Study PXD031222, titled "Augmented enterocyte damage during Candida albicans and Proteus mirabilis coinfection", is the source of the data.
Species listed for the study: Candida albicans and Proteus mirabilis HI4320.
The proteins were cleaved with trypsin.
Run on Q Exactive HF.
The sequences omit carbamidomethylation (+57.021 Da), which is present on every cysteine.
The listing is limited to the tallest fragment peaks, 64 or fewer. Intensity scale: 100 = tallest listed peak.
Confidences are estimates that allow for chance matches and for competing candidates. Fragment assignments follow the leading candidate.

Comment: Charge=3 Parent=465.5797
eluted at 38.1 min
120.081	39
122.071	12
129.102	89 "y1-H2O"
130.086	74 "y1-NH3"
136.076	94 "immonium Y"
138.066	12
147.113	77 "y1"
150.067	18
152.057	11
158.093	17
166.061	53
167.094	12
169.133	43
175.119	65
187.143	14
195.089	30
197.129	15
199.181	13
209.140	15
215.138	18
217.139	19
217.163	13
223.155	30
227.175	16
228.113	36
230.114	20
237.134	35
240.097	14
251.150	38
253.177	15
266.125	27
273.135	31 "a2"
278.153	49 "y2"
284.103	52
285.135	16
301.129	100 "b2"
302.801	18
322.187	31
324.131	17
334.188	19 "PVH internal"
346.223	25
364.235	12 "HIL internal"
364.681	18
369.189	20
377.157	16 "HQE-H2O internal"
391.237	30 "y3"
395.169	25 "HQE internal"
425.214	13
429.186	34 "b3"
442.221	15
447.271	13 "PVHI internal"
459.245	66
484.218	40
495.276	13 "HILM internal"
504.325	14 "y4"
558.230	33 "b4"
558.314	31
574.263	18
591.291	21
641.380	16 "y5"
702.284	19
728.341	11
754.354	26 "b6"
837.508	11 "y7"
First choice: YHQEPVHILMK (confidence 99%)
PTMs: none; Precursor error: -0.3 ppm; Intensity explained: 42%; Cleavages seen: 8 of 10; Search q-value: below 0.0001; From protein: Phosphoribosylformylglycinamidine synthase (purL, B4EZW3); Protein positions: 281-291; Precursor neutral mass: 1393.717 Da; Order not fixed by the main ion series: Y1-H2, P5-V6